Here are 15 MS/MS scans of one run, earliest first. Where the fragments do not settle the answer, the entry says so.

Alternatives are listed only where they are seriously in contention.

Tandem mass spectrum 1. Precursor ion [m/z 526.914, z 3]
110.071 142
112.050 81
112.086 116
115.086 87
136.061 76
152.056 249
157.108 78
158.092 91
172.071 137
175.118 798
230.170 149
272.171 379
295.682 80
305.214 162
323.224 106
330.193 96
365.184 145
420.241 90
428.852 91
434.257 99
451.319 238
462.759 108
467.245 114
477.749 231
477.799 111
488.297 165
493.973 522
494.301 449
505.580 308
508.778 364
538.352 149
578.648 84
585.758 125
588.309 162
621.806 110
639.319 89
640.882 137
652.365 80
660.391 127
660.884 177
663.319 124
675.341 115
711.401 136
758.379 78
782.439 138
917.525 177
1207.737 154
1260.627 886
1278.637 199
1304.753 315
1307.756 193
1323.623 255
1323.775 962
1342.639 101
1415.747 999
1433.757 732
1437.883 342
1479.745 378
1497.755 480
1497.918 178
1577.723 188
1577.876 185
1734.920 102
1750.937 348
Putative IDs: {"(tmtpro)-ERS(ph)M(ox)SENAVR": 0.90}
Peak annotations:
ion	m/z
y1 +R	175.118
y5	588.309
y6 +S	675.341
b1 +(tmtpro)-E	434.257
b2++ +R	295.682
y1-H2O	157.108
y1-NH3	158.092
y7-CH4SO	758.379
b3-H3PO4++	330.193
parent-CH4SO+++	505.580
immonium R-NH3	112.086
intact tag	305.214

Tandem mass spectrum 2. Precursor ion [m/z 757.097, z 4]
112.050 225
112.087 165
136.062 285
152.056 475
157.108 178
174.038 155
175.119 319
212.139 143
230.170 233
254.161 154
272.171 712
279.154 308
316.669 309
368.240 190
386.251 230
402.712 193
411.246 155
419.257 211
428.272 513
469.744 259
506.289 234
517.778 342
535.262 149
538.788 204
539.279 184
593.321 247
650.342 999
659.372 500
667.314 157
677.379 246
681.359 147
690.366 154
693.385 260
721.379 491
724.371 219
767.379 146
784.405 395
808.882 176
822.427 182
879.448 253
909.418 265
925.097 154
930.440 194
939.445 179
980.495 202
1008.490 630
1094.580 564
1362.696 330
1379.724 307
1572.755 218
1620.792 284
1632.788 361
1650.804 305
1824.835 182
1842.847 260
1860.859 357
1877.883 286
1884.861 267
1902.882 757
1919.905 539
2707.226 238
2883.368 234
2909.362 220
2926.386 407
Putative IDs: {"(tmtpro)-GGSSGATGEPGDS(ph)SDREPGRPSGDRPR": 0.65, "(tmtpro)-GGSSGATGEPGDSS(ph)DREPGRPSGDRPR": 0.35}
Peak annotations for the first candidate:
ion	m/z
y1 +R	175.119
y2 +P	272.171
y3 +R	428.272
y7	784.405
y10 +PGR	1094.580
y12 +RE	1379.724
y12++	690.366
b2 +(tmtpro)-GG	419.257
b3 +S	506.289
b4 +S	593.321
b5 +G	650.342
b6 +A	721.379
b7 +T	822.427
b8 +G	879.448
b9 +E	1008.490
y1-H2O	157.108
y2-H2O	254.161
y3-NH3	411.246
y7-NH3	767.379
y9-NH3	980.495
y10-H2O++	538.788
y10-NH3++	539.279
y12-NH3	1362.696
y12-H2O++	681.359
y15-H3PO4	1650.804
y18-H3PO4	1919.905
a6	693.385
immonium R-NH3	112.087

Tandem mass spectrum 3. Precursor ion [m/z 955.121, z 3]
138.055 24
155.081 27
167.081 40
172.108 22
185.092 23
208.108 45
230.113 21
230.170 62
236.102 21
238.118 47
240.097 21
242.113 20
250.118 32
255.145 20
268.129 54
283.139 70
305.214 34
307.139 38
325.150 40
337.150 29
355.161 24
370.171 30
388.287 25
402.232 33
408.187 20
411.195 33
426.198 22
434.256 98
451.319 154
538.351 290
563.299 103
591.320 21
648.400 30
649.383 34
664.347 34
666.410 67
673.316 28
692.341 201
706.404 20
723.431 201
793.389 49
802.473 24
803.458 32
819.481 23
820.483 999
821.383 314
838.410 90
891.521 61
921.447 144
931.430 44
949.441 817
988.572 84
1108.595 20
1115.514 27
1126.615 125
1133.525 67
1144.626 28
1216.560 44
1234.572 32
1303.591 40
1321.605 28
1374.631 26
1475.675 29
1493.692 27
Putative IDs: {"(tmtpro)-EEEEQPSTSATQSS(ph)PAPGQSK(tmtpro)": 0.75, "(tmtpro)-EEEEQPSTSATQS(ph)SPAPGQSK(tmtpro)": 0.20}
Peak annotations for the first candidate:
ion	m/z
y1 +K(tmtpro)	451.319
y2 +S	538.351
y3 +Q	666.410
y4 +G	723.431
y5 +P	820.483
y6 +A	891.521
y7 +P	988.572
b1 +(tmtpro)-E	434.256
b2 +E	563.299
b3 +E	692.341
b4 +E	821.383
b5 +Q	949.441
b7 +PS	1133.525
b8 +T	1234.572
b9 +S	1321.605
b11 +AT	1493.692
y3-H2O	648.400
y3-NH3	649.383
y4-NH3	706.404
y5-H2O	802.473
y5-NH3	803.458
y5-NH3++	402.232
y9-H3PO4	1144.626
b5-H2O	931.430
b7-H2O	1115.514
b8-H2O	1216.560
b9-H2O	1303.591
b10-H2O	1374.631
b11-H2O	1475.675
a3	664.347
a4	793.389
a5	921.447
int PG	155.081
int PS-H2O	167.081
int PS	185.092
int TQ	230.113
int PGQ	283.139
int EQP-H2O	337.150
int EQP	355.161
int PGQS	370.171
intact tag	305.214

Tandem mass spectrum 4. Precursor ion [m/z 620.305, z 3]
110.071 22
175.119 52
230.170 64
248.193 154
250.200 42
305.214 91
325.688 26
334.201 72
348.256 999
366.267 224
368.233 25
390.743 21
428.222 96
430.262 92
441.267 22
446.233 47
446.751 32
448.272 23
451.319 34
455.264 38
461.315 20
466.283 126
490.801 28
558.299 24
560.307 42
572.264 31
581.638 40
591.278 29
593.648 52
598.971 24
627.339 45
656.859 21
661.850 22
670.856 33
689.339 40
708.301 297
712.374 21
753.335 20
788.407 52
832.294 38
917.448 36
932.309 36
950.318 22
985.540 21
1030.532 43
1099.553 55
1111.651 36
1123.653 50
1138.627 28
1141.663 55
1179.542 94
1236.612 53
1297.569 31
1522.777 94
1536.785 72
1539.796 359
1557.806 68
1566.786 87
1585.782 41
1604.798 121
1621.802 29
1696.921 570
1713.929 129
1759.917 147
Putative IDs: {"(tmtpro)-RHS(ph)LEVMNSM(ox)VR": 0.90}
Peak annotations:
ion	m/z
y1 +R	175.119
y6	753.335
b1 +(tmtpro)-R	461.315
y5-CH4SO	558.299
y6-CH4SO	689.339
y7-CH4SO	788.407
y8-CH4SO	917.448
y9-CH4SO	1030.532
b3-H3PO4++	334.201
b4-H3PO4++	390.743
b5-H3PO4++	455.264
b8-H3PO4++	627.339
b9-H3PO4++	670.856
parent-CH4SO+++	598.971
immonium H	110.071
intact tag	305.214

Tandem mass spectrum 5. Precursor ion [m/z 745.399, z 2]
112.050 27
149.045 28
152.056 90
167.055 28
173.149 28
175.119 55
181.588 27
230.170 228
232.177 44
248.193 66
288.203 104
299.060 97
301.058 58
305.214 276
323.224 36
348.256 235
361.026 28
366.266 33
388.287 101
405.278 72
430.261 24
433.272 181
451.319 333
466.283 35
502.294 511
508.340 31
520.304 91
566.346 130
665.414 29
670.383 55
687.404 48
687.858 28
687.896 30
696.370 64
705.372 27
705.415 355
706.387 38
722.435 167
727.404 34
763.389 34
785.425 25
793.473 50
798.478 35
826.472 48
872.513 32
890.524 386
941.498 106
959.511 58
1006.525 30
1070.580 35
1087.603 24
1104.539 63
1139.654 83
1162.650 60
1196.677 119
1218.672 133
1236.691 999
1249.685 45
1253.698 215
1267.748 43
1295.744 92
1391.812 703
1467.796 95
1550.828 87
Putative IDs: {"(tmtpro)-QS(ph)PAGVDK(tmtpro)": 0.99}
Peak annotations:
ion	m/z
y1 +K(tmtpro)	451.319
y2 +D	566.346
y3 +V	665.414
y4 +G	722.435
y5 +A	793.473
y6 +P	890.524
b1 +(tmtpro)-Q	433.272
y4-NH3	705.415
y6-H2O	872.513
b2-H3PO4	502.294
b4-H3PO4	670.383
b5-H3PO4	727.404
b6-H3PO4	826.472
b7-H3PO4	941.498
a1	405.278
intact tag	305.214

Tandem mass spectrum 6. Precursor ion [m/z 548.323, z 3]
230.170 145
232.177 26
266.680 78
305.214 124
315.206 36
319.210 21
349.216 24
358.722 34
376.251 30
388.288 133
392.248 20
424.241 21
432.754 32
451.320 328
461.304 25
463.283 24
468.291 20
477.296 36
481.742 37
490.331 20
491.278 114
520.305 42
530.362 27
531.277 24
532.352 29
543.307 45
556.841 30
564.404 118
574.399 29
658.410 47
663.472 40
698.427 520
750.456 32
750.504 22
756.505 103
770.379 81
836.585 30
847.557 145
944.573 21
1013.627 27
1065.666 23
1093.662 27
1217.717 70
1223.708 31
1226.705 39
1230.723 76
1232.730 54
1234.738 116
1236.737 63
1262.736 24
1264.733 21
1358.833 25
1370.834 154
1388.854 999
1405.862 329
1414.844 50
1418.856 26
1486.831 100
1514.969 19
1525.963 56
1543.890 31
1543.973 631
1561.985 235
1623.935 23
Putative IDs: {"(tmtpro)-ARPS(ph)PSVIK(tmtpro)": 0.99}
Peak annotations:
ion	m/z
y1 +K(tmtpro)	451.320
y2 +I	564.404
y3 +V	663.472
y4 +S	750.504
y5 +P	847.557
b1 +(tmtpro)-A	376.251
b2 +R	532.352
b2++	266.680
b3++ +P	315.206
y7-H3PO4	1013.627
b4-H3PO4	698.427
b6-H2O++	481.742
b7-H2O++	531.277
intact tag	305.214

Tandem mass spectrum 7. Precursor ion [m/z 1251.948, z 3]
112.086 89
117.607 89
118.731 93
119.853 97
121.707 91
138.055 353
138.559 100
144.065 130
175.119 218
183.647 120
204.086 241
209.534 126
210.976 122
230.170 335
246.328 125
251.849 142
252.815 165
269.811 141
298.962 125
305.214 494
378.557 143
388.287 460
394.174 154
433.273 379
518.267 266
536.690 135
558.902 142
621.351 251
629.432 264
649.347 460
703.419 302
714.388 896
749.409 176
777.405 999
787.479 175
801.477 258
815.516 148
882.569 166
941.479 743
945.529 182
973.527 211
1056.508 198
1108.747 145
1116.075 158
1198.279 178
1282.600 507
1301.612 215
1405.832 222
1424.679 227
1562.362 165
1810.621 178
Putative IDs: {"(tmtpro)-QSEQPVK(tmtpro)PVGPVM(ox)DDAAPEDSAS(ph)PVSQQR": 0.80, "(tmtpro)-QSEQPVK(tmtpro)PVGPVM(ox)DDAAPEDS(ph)ASPVSQQR": 0.05}
Peak annotations for the first candidate:
ion	m/z
y1 +R	175.119
y4 +SQQ	518.267
y6 +PV	714.388
b1 +(tmtpro)-Q	433.273
b3 +SE	649.347
b4 +Q	777.405
b6 +PV	973.527
b7 +K(tmtpro)	1405.832
b7++	703.419
b9++ +PV	801.477
y9-H3PO4	941.479
y10-H3PO4	1056.508
y12-H3PO4	1282.600
y14-H3PO4	1424.679
a3	621.351
a4	749.409
a6	945.529
int PVK(tmtpro)	629.432
int PVK(tmtpro)PVG	882.569
immonium R-NH3	112.086
intact tag	305.214

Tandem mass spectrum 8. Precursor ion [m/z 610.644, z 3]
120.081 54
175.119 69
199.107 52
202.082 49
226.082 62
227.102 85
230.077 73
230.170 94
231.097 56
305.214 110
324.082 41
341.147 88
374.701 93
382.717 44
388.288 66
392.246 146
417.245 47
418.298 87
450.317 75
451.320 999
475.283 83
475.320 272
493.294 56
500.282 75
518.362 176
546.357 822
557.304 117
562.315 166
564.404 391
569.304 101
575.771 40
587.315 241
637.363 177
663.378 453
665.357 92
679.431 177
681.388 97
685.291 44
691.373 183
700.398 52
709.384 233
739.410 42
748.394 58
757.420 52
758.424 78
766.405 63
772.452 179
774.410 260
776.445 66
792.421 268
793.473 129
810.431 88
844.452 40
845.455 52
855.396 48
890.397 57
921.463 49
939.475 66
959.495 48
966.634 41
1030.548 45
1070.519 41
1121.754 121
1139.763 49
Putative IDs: {"(tmtpro)-STS(ph)FTENDLK(tmtpro)": 0.95}
Peak annotations:
ion	m/z
y1 +K(tmtpro)	451.320
y2 +L	564.404
y3 +D	679.431
y4 +N	793.473
b1 +(tmtpro)-S	392.246
b2 +T	493.294
y4-NH3	776.445
b2-H2O	475.283
b3-H3PO4	562.315
b4-H3PO4	709.384
b5-H3PO4	810.431
b5-H2O	890.397
b6-H3PO4	939.475
immonium F	120.081
intact tag	305.214

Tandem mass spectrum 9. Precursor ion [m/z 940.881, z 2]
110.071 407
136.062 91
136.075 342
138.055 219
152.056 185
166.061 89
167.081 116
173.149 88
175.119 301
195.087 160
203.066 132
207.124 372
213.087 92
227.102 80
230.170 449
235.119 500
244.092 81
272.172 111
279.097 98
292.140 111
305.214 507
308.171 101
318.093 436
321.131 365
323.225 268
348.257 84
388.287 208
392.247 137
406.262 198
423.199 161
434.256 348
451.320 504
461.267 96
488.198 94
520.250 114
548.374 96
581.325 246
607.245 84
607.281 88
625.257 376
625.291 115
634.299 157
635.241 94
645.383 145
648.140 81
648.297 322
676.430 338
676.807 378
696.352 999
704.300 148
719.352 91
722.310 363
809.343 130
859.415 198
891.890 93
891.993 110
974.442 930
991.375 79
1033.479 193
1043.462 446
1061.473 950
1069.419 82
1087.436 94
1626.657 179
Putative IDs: {"(tmtpro)-EFDYDSPHGLDS(ph)D": 0.99}
Peak annotations:
ion	m/z
b1 +(tmtpro)-E	434.256
b2 +F	581.325
b3 +D	696.352
b4 +Y	859.415
b5 +D	974.442
b6 +S	1061.473
b8++ +PH	648.297
b9++ +G	676.807
y2-H3PO4	203.066
y3-H3PO4	318.093
y5-H3PO4	488.198
y6-H3PO4	625.257
y7-H3PO4	722.310
y8-H3PO4	809.343
y10-H3PO4	1087.436
b6-H2O	1043.462
a1	406.262
a6	1033.479
parent-H3PO4++	891.890
int HG	195.087
int PH-CO	207.124
int PH	235.119
int DY	279.097
int PHG	292.140
int HGL	308.171
int HGLD	423.199
int PHGLD	520.250
immonium H	110.071
immonium Y	136.075
intact tag	305.214

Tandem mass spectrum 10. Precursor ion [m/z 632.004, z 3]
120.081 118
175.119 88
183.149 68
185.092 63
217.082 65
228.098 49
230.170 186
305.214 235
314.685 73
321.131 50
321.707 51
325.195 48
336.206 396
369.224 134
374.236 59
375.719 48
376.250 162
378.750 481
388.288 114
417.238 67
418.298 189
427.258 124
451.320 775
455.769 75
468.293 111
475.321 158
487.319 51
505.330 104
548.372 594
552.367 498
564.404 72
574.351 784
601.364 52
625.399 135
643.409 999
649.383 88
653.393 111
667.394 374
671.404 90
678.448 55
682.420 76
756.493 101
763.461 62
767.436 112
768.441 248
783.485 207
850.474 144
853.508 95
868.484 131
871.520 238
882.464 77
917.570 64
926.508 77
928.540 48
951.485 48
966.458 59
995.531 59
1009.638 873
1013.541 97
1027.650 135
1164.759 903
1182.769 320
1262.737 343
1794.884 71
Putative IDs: {"(tmtpro)-ISS(ph)PNTFTNPK(tmtpro)": 0.98}
Peak annotations:
ion	m/z
y1 +K(tmtpro)	451.320
y2 +P	548.372
y4 +TN	763.461
y5++ +F	455.769
b1 +(tmtpro)-I	418.298
b2 +S	505.330
b2-H2O	487.319
b3-H3PO4	574.351
b4-H3PO4	671.404
b6-H2O	966.458
immonium F	120.081
intact tag	305.214

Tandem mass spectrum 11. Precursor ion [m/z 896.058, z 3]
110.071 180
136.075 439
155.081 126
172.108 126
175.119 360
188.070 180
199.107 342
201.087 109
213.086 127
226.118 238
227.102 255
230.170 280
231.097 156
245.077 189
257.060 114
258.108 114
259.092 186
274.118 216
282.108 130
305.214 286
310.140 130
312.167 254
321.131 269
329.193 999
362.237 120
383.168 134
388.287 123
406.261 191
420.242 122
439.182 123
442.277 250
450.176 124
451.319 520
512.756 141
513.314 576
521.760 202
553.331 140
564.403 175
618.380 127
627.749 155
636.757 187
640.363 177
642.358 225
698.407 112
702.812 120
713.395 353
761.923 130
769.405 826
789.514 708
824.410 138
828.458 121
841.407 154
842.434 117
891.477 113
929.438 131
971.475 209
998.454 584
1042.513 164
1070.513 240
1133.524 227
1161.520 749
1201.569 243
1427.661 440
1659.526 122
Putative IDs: {"(tmtpro)-TFSEC(cam)S(ph)YPETEEEAEALPGR": 0.99}
Peak annotations:
ion	m/z
y1 +R	175.119
y3 +PG	329.193
y4 +L	442.277
y5 +A	513.314
y6 +E	642.358
y7 +A	713.395
y8 +E	842.434
y9 +E	971.475
y11 +TE	1201.569
y13 +PE	1427.661
b1 +(tmtpro)-T	406.261
b2 +F	553.331
b3 +S	640.363
b4 +E	769.405
b5 +C(cam)	929.438
y3-NH3	312.167
b6-H3PO4	998.454
b7-H3PO4	1161.520
int PG	155.081
int PE-CO	199.107
int EA	201.087
int ET-H2O	213.086
int PE	227.102
int ET	231.097
int EE	259.092
immonium Y	136.075
intact tag	305.214

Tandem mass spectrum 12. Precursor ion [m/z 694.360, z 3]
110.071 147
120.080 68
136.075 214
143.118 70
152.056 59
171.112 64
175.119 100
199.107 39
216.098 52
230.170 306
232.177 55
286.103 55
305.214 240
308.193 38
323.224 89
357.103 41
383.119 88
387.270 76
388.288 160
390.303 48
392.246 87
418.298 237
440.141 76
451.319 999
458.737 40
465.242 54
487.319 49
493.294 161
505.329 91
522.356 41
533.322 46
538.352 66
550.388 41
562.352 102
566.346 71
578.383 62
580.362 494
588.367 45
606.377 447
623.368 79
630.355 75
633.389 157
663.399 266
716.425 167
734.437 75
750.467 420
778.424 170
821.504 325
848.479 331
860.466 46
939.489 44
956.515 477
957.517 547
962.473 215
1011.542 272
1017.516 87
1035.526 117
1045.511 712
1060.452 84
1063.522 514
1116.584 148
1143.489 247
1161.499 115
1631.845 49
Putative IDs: {"(tmtpro)-STLGDS(ph)DTVAGLEK(tmtpro)": 0.99}
Peak annotations:
ion	m/z
y1 +K(tmtpro)	451.319
y2 +E	580.362
y4 +GL	750.467
y5 +A	821.504
b1 +(tmtpro)-S	392.246
b2 +T	493.294
b3 +L	606.377
b4 +G	663.399
b5 +D	778.424
b7 +S(ph)D	1060.452
b8 +T	1161.499
y2-H2O	562.352
b3-H2O	588.367
b7-H3PO4	962.473
b8-H3PO4	1063.522
b8-H2O	1143.489
a3	578.383
int LG-CO	143.118
int LG	171.112
intact tag	305.214

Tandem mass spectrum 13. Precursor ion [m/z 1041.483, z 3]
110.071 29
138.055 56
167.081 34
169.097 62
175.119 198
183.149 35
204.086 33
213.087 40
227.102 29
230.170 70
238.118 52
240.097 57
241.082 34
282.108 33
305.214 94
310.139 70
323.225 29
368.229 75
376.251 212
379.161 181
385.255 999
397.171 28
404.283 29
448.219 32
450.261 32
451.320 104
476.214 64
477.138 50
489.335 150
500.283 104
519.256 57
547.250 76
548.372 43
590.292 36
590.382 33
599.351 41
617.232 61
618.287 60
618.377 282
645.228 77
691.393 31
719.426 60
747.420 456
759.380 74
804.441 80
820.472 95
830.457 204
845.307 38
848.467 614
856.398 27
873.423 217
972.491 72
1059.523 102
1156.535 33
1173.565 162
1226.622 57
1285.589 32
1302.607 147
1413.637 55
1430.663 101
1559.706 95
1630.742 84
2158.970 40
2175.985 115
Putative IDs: {"(tmtpro)-ALEETPPDS(ph)PAAEQENSVNC(cam)VDPLR": 0.99}
Peak annotations:
ion	m/z
y1 +R	175.119
y3 +PL	385.255
y4 +D	500.283
y5 +V	599.351
y6 +C(cam)	759.380
y7 +N	873.423
y8 +V	972.491
y9 +S	1059.523
y10 +N	1173.565
y11 +E	1302.607
y12 +Q	1430.663
y13 +E	1559.706
y14 +A	1630.742
b1 +(tmtpro)-A	376.251
b2 +L	489.335
b3 +E	618.377
b4 +E	747.420
b5 +T	848.467
y3-NH3	368.229
y7-NH3	856.398
y10-NH3	1156.535
y11-NH3	1285.589
y12-NH3	1413.637
b5-H2O	830.457
b9-H3PO4	1226.622
a3	590.382
a4	719.426
a5	820.472
int PA	169.097
int PD	213.087
int PPD	310.139
int PPDS(ph)	477.138
int PPDS(ph)PA	645.228
intact tag	305.214

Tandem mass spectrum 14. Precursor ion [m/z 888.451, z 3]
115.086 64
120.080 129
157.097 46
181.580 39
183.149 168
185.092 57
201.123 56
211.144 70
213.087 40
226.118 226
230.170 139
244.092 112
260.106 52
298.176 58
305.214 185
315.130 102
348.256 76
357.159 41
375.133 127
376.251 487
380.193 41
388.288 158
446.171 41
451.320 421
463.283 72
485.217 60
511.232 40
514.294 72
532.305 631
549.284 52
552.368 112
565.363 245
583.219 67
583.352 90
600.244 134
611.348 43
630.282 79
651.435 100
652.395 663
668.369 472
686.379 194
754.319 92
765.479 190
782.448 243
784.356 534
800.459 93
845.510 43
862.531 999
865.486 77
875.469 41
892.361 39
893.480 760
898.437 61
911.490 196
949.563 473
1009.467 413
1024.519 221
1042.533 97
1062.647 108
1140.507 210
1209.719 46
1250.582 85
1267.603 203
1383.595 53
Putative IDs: {"(tmtpro)-ASS(ph)PGPQMQDAFLSPLSNK(tmtpro)": 0.98}
Peak annotations:
ion	m/z
y1 +K(tmtpro)	451.320
y2 +N	565.363
y3 +S	652.395
y4 +L	765.479
y5 +P	862.531
y6 +S	949.563
y7 +L	1062.647
y8 +F	1209.719
b1 +(tmtpro)-A	376.251
b2 +S	463.283
b3 +S(ph)	630.282
b5 +PG	784.356
b7 +PQ	1009.467
b8 +M	1140.507
b10 +QD	1383.595
y5-NH3	845.510
b3-H3PO4	532.305
b5-H3PO4	686.379
b7-H3PO4	911.490
b8-H3PO4	1042.533
a1	348.256
int SP-CO	157.097
int PL-CO	183.149
int SP	185.092
int LS	201.123
int PL	211.144
int PQ	226.118
int QD	244.092
int QM	260.106
int LSP	298.176
int QDA	315.130
int PQM	357.159
int MQD	375.133
int PGPQ	380.193
int MQDA	446.171
int PQMQ	485.217
int PGPQM	511.232
int PQMQD	600.244
immonium F	120.080
intact tag	305.214

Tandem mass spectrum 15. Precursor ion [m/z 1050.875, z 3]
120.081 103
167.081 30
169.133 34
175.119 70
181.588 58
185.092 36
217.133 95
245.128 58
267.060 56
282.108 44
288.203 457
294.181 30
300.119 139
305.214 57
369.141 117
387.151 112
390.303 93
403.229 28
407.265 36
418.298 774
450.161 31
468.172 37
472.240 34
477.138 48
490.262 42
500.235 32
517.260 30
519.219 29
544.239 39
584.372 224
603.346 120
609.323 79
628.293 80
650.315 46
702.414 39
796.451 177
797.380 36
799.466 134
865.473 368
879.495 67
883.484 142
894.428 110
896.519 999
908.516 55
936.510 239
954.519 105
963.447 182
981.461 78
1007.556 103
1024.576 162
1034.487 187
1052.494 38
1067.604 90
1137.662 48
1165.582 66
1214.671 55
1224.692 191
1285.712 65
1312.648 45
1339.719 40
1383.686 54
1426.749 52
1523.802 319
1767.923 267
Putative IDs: {"(tmtpro)-LPS(ph)PDSALFAPFPSDSIQPPVLSDLR": 0.99}
Peak annotations:
ion	m/z
y1 +R	175.119
y2 +L	288.203
y3 +D	403.229
y4 +S	490.262
y5 +L	603.346
y6 +V	702.414
y7 +P	799.466
y8 +P	896.519
y9 +Q	1024.576
y10 +I	1137.662
y11 +S	1224.692
y12 +D	1339.719
y13 +S	1426.749
y14 +P	1523.802
y16 +PF	1767.923
b1 +(tmtpro)-L	418.298
b5	894.428
b6 +S	981.461
b7 +A	1052.494
b8 +L	1165.582
b9 +F	1312.648
b10 +A	1383.686
y8-NH3	879.495
y9-NH3	1007.556
b3-H3PO4	584.372
b5-H3PO4	796.451
b6-H3PO4	883.484
b6-H2O	963.447
b7-H3PO4	954.519
b7-H2O	1034.487
b8-H3PO4	1067.604
b9-H3PO4	1214.671
b10-H3PO4	1285.712
a1	390.303
int PS-H2O	167.081
int PS	185.092
int PF-CO	217.133
int PF	245.128
int PDS-H2O	282.108
int PPV	294.181
int PDS	300.119
int PSDS	387.151
int PPVL	407.265
int PS(ph)PD	477.138
int PSDSI	500.235
int PFPSD	544.239
int PPVLSD	609.323
int PSDSIQ	628.293
immonium F	120.081
intact tag	305.214

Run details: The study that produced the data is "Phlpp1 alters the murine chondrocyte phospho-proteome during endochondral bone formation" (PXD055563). Organism(s): Mus musculus. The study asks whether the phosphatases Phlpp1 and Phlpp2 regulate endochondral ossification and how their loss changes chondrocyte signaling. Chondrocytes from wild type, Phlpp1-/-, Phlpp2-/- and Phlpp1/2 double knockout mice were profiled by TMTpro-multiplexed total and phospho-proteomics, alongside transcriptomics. Conditions of this sample: material: chondrocytes; extract: phosphopeptide enriched (Fe-NTA); fraction: 04. The proteins had been digested by trypsin. The data come from Orbitrap Fusion Lumos.